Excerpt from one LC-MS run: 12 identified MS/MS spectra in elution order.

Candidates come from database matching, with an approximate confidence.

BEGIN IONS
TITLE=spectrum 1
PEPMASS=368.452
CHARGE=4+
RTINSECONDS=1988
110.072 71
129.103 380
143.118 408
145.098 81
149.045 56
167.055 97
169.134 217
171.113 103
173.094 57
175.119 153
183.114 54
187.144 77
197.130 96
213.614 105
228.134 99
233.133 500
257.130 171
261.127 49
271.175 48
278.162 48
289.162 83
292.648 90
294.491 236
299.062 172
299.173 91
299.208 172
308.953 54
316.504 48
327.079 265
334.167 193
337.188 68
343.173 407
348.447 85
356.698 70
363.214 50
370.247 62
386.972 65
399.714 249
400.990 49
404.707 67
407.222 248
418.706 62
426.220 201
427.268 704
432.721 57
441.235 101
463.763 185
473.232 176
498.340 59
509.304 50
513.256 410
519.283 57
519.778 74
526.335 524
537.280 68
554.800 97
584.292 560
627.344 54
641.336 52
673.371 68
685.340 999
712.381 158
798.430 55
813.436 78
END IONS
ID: KAVAGVM[+15.9949]ITASHNR (firm, 99%)
Cleavages seen: 11 of 13
Annotated peaks: 685.340 (y6), 427.268 (b5), 584.292 (y5), 526.335 (b6), 233.133 (int. M[+15.9949]I-CO), 513.256 (y4), 143.118 (int. AV-CO), 343.173 (y6(2+)), 399.714 (y7(2+)), 426.220 (y3), 334.167 (y6-H2O(2+)), 473.232 (y8(2+)), 299.208 (b3), 257.130 (y4(2+)), 175.119 (y1), 213.614 (y3(2+)), 171.113 (int. AV), 441.235 (y8-CH4SO(2+)), 228.134 (int. VAG), 299.173 (int. AVAG), 292.648 (y5(2+)), 289.162 (y2), 145.098 (int. TA-CO), 110.072 (H immonium), 337.188 (b7(2+)), 673.371 (b7), 370.247 (b4), 498.340 (a6), 173.094 (int. TA), 798.430 (y7), 183.114 (b2-NH3), 509.304 (b6-NH3), 261.127 (int. M[+15.9949]I)

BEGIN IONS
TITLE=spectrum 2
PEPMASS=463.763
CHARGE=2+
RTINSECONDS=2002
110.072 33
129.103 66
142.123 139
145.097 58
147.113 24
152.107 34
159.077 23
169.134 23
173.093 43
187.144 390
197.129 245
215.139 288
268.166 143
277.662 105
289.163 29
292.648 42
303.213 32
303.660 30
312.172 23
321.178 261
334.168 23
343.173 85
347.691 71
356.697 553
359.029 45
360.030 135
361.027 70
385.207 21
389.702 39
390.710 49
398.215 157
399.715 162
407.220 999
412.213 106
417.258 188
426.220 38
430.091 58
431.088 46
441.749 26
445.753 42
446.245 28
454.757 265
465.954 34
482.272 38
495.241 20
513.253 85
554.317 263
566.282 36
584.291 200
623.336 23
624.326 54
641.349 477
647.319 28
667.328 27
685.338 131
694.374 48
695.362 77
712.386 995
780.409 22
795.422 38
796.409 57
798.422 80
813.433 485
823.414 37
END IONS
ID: ITASHNRK (firm, 99%)
Cleavages seen: 7 of 7
Annotated peaks: 407.220 (y7(2+)), 712.386 (y6), 356.697 (y6(2+)), 813.433 (y7), 641.349 (y5), 187.144 (a2), 215.139 (b2), 454.757 (precursor-H2O(2+)), 554.317 (y4), 321.178 (y5(2+)), 197.129 (b2-H2O), 417.258 (y3), 398.215 (y7-H2O(2+)), 268.166 (b3-H2O), 277.662 (y4(2+)), 695.362 (y6-NH3), 347.691 (y6-H2O(2+)), 129.103 (y1-H2O), 145.097 (int. TA-CO), 796.409 (y7-NH3), 624.326 (y5-NH3), 390.710 (b7(2+)), 694.374 (y6-H2O), 173.093 (int. TA), 795.422 (y7-H2O), 110.072 (H immonium), 303.213 (y2), 147.113 (y1), 159.077 (int. AS), 312.172 (y5-H2O(2+)), 623.336 (y5-H2O), 780.409 (b7), 495.241 (int. SHNR)

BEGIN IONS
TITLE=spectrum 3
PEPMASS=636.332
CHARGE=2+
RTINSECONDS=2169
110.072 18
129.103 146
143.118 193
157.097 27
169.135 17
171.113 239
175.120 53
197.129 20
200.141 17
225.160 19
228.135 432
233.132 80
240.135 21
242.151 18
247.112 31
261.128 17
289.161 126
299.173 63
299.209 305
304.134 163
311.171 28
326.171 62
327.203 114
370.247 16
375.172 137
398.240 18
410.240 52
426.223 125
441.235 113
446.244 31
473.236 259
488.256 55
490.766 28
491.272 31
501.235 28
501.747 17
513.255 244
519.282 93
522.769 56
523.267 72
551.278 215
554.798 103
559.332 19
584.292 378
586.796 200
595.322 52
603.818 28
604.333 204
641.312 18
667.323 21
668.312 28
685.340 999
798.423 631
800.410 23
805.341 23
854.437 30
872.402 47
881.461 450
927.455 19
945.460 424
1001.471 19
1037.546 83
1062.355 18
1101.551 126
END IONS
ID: VAGVM[+15.9949]ITASHNR (firm, 99%)
Cleavages seen: 11 of 11
Annotated peaks: 685.340 (y6), 798.423 (y7), 881.461 (y8-CH4SO), 228.135 (b3), 945.460 (y8), 584.292 (y5), 299.209 (a4), 473.236 (y8(2+)), 513.255 (y4), 171.113 (b2), 551.278 (y10(2+)), 604.333 (precursor-CH4SO(2+)), 586.796 (y11(2+)), 143.118 (a2), 304.134 (int. GVM[+15.9949]), 129.103 (int. GV-CO), 375.172 (int. AGVM[+15.9949]), 1101.551 (y10), 289.161 (y2), 426.223 (y3), 327.203 (b4), 441.235 (y8-CH4SO(2+)), 554.798 (y11-CH4SO(2+)), 519.282 (y10-CH4SO(2+)), 1037.546 (y10-CH4SO), 233.132 (int. M[+15.9949]I-CO), 523.267 (y9(2+) isotope), 522.769 (y9(2+)), 175.120 (y1), 410.240 (b5-CH4SO), 247.112 (int. VM[+15.9949]), 491.272 (y9-CH4SO(2+) isotope), 668.312 (y6-NH3), 490.766 (y9-CH4SO(2+)), 157.097 (int. GV), 667.323 (y6-H2O), 927.455 (y8-H2O), 110.072 (H immonium), 261.128 (int. M[+15.9949]I), 200.141 (a3)

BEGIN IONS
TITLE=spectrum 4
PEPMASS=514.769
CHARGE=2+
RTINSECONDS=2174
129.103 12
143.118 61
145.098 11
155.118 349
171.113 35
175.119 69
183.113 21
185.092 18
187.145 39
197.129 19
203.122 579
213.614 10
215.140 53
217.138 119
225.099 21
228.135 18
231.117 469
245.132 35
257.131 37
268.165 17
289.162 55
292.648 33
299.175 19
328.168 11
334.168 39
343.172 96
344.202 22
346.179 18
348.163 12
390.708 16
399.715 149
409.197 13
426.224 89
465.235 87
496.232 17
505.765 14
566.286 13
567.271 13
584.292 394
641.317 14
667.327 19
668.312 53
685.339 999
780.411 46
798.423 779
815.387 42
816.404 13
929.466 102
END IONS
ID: VMITASHNR (firm, 99%)
Cleavages seen: 8 of 8
Annotated peaks: 685.339 (y6), 798.423 (y7), 203.122 (a2), 231.117 (b2), 584.292 (y5), 399.715 (y7(2+)), 217.138 (int. MI-CO), 929.466 (y8), 343.172 (y6(2+)), 426.224 (y3), 465.235 (y8(2+)), 175.119 (y1), 289.162 (y2), 215.140 (int. IT), 668.312 (y6-NH3), 780.411 (y7-H2O), 187.145 (int. IT-CO), 334.168 (y6-H2O(2+)), 257.131 (y4(2+)), 245.132 (int. MI), 292.648 (y5(2+)), 344.202 (b3), 225.099 (int. SH), 667.327 (y6-H2O), 197.129 (int. IT-H2O), 346.179 (int. MIT), 496.232 (y4-NH3), 390.708 (y7-H2O(2+)), 505.765 (precursor-H2O(2+)), 567.271 (y5-NH3), 409.197 (y3-NH3), 566.286 (y5-H2O), 328.168 (int. MIT-H2O)

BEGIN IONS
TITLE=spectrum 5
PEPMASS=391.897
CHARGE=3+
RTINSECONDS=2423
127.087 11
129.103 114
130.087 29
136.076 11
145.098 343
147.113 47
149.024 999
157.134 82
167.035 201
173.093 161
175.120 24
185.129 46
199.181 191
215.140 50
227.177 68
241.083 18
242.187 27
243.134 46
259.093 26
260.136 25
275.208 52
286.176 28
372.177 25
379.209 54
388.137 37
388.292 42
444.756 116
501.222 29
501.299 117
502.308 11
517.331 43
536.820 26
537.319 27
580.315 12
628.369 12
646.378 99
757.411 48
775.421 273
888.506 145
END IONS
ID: TALLEEELKK (firm, 99%)
Cleavages seen: 9 of 9
Annotated peaks: 145.098 (a2), 775.421 (y6), 199.181 (int. LL-CO), 173.093 (b2), 888.506 (y7), 501.299 (y8(2+)), 444.756 (y7(2+)), 129.103 (y1-H2O), 646.378 (y5), 157.134 (int. AL-CO), 227.177 (int. LL), 379.209 (y6-H2O(2+)), 275.208 (y2), 215.140 (int. LE-CO), 757.411 (y6-H2O), 147.113 (y1), 185.129 (int. AL), 243.134 (int. LE), 517.331 (y4), 388.292 (y3), 388.137 (int. EEE), 501.222 (int. LEEE), 130.087 (y1-NH3), 286.176 (b3), 537.319 (y9(2+) isotope), 242.187 (int. LK), 536.820 (y9(2+)), 259.093 (int. EE), 372.177 (int. LEE), 241.083 (int. EE-H2O), 628.369 (y5-H2O)

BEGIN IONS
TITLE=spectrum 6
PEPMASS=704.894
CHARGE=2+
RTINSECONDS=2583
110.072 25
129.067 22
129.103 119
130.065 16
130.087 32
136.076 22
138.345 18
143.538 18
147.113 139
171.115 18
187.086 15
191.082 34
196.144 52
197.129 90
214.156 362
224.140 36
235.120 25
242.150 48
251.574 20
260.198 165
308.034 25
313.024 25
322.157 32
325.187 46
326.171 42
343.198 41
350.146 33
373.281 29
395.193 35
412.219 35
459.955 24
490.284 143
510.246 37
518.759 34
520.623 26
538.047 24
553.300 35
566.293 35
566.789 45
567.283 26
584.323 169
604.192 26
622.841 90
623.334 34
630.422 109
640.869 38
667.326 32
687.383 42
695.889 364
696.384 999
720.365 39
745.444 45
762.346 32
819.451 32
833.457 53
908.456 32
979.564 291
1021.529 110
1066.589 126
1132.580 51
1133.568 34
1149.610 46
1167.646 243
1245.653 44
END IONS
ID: QITSPHDKEILK (firm, 99%)
Cleavages seen: 9 of 11
Annotated peaks: 696.384 (precursor-NH3(2+)), 695.889 (precursor-H2O(2+)), 214.156 (a2), 979.564 (y8), 1167.646 (y10), 584.323 (y10(2+)), 260.198 (y2), 490.284 (y8(2+)), 147.113 (y1), 1066.589 (y9), 129.103 (y1-H2O), 630.422 (y5), 622.841 (b11-H2O(2+)), 1132.580 (b10-NH3), 242.150 (b2), 325.187 (b3-H2O), 1149.610 (b10), 566.789 (b10-NH3(2+)), 745.444 (y6), 1245.653 (b11-NH3), 326.171 (b3-NH3), 343.198 (b3), 720.365 (int. PHDKEI), 640.869 (y11(2+)), 224.140 (b2-H2O), 412.219 (b4-H2O), 566.293 (b10-H2O(2+)), 623.334 (b11-NH3(2+)), 518.759 (b9(2+)), 350.146 (int. PHD), 762.346 (b7-NH3), 130.087 (y1-NH3), 373.281 (y3), 235.120 (int. PH), 110.072 (H immonium)

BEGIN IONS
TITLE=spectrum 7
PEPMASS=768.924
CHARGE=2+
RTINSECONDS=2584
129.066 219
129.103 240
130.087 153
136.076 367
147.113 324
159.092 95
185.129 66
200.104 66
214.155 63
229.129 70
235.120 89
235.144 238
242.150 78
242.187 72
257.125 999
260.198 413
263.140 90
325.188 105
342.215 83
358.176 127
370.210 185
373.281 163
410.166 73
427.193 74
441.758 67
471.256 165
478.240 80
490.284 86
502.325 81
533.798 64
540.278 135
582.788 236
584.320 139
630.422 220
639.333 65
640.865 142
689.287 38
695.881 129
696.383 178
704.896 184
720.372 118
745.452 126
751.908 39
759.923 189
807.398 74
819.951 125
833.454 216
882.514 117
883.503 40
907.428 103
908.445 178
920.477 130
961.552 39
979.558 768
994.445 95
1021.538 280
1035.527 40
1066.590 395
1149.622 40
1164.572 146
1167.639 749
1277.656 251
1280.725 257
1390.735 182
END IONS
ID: GAQITSPHDKEILK (firm, 99%)
Cleavages seen: 12 of 13
Annotated peaks: 257.125 (b3), 979.558 (y8), 1167.639 (y10), 260.198 (y2), 1066.590 (y9), 147.113 (y1), 1280.725 (y11), 1277.656 (b12), 129.103 (y1-H2O), 582.788 (b11(2+)), 630.422 (y5), 129.066 (b2), 759.923 (precursor-H2O(2+)), 370.210 (b4), 704.896 (y12(2+)), 1390.735 (b13), 696.383 (y12-NH3(2+)), 471.256 (b5), 373.281 (y3), 130.087 (y1-NH3), 1164.572 (b11), 640.865 (y11(2+)), 584.320 (y10(2+)), 540.278 (b6-H2O), 745.452 (y6), 720.372 (int. PHDKEI), 882.514 (y7), 907.428 (b9), 235.120 (int. PH), 490.284 (y8(2+)), 342.215 (a4), 502.325 (y4), 478.240 (int. PHDK), 242.150 (int. QI), 242.187 (y2-H2O), 229.129 (a3), 441.758 (y7(2+)), 200.104 (int. AQ), 639.333 (b12(2+)), 533.798 (y9(2+)), 214.155 (int. QI-CO), 1149.622 (y10-H2O), 1035.527 (b10), 961.552 (y8-H2O)

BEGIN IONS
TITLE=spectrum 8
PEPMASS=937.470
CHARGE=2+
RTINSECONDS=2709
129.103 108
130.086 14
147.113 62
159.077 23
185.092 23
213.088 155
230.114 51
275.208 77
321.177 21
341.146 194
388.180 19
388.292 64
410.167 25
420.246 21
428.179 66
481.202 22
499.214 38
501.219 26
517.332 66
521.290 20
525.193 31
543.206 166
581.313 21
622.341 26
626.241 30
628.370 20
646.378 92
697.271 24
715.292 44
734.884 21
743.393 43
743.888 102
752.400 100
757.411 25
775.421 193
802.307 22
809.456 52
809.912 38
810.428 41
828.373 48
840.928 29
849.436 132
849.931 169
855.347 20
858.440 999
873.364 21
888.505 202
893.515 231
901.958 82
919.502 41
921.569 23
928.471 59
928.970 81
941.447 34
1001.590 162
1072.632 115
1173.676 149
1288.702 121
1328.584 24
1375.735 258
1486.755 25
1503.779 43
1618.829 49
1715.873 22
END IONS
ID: ASPDQSDTALLEEELKK (good, 90%)
Cleavages seen: 16 of 16
Annotated peaks: 858.440 (y15(2+)), 1375.735 (y12), 888.505 (y7), 341.146 (int. PDQ), 775.421 (y6), 849.931 (y15-NH3(2+)), 543.206 (int. PDQSD), 1001.590 (y8), 213.088 (int. PD), 1173.676 (y10), 849.436 (y15-H2O(2+)), 1288.702 (y11), 1072.632 (y9), 129.103 (y1-H2O), 743.888 (y13-NH3(2+)), 752.400 (y13(2+)), 646.378 (y5), 901.958 (y16(2+)), 928.970 (precursor-NH3(2+)), 275.208 (y2), 428.179 (int. SPDQ), 517.332 (y4), 388.292 (y3), 147.113 (y1), 928.471 (precursor-H2O(2+)), 1618.829 (y14), 743.393 (y13-H2O(2+)), 499.214 (b5), 809.912 (y14(2+)), 501.219 (int. LEEE), 1486.755 (y13-NH3), 757.411 (y6-H2O), 185.092 (int. SP), 159.077 (b2), 1715.873 (y15), 481.202 (b5-H2O), 873.364 (b9), 628.370 (y5-H2O), 855.347 (b9-H2O), 130.086 (y1-NH3)

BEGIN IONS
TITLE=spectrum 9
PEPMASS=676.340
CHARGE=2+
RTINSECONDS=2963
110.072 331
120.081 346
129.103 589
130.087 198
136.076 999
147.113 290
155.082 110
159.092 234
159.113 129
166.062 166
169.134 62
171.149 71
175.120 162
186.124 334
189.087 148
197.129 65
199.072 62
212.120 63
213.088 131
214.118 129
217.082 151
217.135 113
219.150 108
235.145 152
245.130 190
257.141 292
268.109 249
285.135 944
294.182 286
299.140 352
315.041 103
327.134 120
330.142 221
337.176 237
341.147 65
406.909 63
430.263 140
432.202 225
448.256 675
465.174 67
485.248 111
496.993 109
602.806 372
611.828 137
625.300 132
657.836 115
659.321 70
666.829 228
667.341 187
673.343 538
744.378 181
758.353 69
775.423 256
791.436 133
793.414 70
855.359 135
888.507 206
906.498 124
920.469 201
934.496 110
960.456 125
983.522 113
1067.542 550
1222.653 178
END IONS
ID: FHFEETLPGFK (firm, 99%)
Cleavages seen: 7 of 10
Annotated peaks: 285.135 (b2), 448.256 (y4), 129.103 (y1-H2O), 1067.542 (y9), 602.806 (y10(2+)), 120.081 (F immonium), 110.072 (H immonium), 257.141 (a2), 147.113 (y1), 294.182 (y2), 432.202 (b3), 920.469 (y8), 130.087 (y1-NH3), 667.341 (precursor-H2O(2+)), 791.436 (y7)

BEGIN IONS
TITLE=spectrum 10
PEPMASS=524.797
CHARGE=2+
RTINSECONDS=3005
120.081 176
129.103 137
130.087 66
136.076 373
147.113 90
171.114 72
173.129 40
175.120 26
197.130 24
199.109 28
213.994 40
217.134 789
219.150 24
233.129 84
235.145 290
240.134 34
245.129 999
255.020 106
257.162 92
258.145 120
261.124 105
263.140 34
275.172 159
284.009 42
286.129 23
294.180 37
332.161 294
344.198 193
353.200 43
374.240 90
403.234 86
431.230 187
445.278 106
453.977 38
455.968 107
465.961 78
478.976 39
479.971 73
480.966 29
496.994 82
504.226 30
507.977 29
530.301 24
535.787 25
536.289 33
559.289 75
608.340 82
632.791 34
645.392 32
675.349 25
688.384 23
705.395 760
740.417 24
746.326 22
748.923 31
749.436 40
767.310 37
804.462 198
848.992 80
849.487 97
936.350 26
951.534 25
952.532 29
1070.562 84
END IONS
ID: PFVPYAVQK (firm, 99%)
Cleavages seen: 8 of 8
Annotated peaks: 245.129 (b2), 217.134 (a2), 705.395 (y6), 136.076 (Y immonium), 332.161 (int. PYA), 804.462 (y7), 344.198 (b3), 431.230 (int. VPYA), 120.081 (F immonium), 275.172 (y2), 129.103 (y1-H2O), 258.145 (y2-NH3), 445.278 (y4), 261.124 (int. PY), 257.162 (y2-H2O), 147.113 (y1), 374.240 (y3), 233.129 (int. PY-CO), 608.340 (y5), 559.289 (int. PYAVQ), 171.114 (int. AV), 130.087 (y1-NH3), 353.200 (y6(2+)), 952.532 (y8 isotope), 951.534 (y8), 675.349 (b6), 197.130 (int. VP)

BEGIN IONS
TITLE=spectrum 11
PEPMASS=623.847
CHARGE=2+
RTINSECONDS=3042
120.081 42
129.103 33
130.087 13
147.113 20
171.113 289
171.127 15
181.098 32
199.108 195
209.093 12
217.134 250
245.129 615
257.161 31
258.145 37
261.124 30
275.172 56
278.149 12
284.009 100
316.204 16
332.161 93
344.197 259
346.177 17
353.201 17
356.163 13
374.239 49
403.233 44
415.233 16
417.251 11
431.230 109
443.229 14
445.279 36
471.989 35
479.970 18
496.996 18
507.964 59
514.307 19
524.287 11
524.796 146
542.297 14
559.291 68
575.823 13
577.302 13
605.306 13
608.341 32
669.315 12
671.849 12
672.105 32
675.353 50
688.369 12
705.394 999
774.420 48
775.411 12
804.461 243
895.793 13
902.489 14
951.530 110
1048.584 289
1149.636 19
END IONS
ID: PTPFVPYAVQK (firm, 99%)
Cleavages seen: 10 of 10
Annotated peaks: 705.394 (y6), 245.129 (int. PF), 171.113 (a2), 1048.584 (y9), 344.197 (int. PFV), 217.134 (int. PF-CO), 804.461 (y7), 199.108 (b2), 524.796 (y9(2+)), 951.530 (y8), 431.230 (int. VPYA), 332.161 (int. PYA), 559.291 (int. PYAVQ), 275.172 (y2), 675.353 (int. PFVPYA), 374.239 (y3), 120.081 (F immonium), 258.145 (y2-NH3), 445.279 (y4), 129.103 (y1-H2O), 608.341 (y5), 181.098 (b2-H2O), 257.161 (y2-H2O), 261.124 (int. PY), 147.113 (y1), 1149.636 (y10), 514.307 (a5), 346.177 (int. TPF), 353.201 (y6(2+)), 415.233 (a4), 443.229 (b4), 542.297 (b5), 130.087 (y1-NH3), 688.369 (y6-NH3), 278.149 (b3-H2O), 524.287 (b5-H2O)

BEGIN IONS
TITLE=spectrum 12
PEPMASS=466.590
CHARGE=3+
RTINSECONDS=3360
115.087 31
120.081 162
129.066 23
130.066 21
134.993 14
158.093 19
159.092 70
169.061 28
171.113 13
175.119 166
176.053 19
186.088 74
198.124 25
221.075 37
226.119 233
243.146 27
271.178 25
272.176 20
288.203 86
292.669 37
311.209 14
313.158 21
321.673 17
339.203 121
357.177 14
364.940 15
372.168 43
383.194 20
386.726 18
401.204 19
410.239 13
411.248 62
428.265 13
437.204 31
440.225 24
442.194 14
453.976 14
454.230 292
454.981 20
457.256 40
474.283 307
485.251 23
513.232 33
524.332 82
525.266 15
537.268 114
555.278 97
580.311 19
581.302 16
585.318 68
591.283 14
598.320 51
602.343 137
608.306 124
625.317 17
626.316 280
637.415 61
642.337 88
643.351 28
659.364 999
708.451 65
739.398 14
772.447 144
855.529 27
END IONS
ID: PQLDTAIGQWLR (firm, 99%)
Cleavages seen: 10 of 11
Annotated peaks: 659.364 (y5), 474.283 (y3), 454.230 (b4), 626.316 (b6), 226.119 (b2), 175.119 (y1), 772.447 (y6), 602.343 (y4), 608.306 (b6-H2O), 339.203 (b3), 537.268 (b5-H2O), 555.278 (b5), 642.337 (y5-NH3), 288.203 (y2), 186.088 (int. GQ), 159.092 (W immonium), 585.318 (y4-NH3), 598.320 (a6), 372.168 (int. GQW), 457.256 (y3-NH3), 437.204 (b4-NH3), 271.178 (y2-NH3), 198.124 (a2), 485.251 (int. IGQW), 401.204 (int. LDTA), 158.093 (y1-NH3), 386.726 (y6(2+)), 321.673 (y5-NH3(2+)), 739.398 (b7), 357.177 (int. QLD), 311.209 (a3), 171.113 (int. IG)

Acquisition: The sample originates from Homo sapiens. Tandem mass spectra were obtained by HCD.